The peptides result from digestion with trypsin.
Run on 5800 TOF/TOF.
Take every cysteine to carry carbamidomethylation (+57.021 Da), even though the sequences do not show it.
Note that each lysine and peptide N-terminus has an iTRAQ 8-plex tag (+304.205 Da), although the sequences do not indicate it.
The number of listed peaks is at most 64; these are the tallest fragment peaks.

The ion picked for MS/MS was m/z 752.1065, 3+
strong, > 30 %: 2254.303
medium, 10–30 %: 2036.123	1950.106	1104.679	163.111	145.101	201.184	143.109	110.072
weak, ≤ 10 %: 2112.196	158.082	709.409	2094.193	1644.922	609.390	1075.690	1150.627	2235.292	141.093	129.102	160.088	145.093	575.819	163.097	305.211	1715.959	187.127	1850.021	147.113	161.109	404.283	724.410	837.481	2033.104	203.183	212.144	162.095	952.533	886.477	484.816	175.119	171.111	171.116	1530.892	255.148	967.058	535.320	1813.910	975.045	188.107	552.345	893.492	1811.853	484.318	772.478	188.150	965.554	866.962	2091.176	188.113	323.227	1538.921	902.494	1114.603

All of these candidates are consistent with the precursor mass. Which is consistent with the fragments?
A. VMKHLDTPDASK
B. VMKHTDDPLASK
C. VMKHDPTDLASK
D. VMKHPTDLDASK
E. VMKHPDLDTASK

Best fit: D

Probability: 0.99
Peak assignments: 110.072: imm. H, 305.211: cleaved tag, 404.283: b(1), 484.318: b(3)++, 535.320: b(2), 575.819: y(8)++, 609.390: y(3), 709.409: b(7)++, 724.410: y(4), 893.492: b(11)-H2O++, 902.494: b(11)++, 952.533: y(6), 1104.679: b(4), 1150.627: y(8), 1530.892: b(8), 2254.303: prec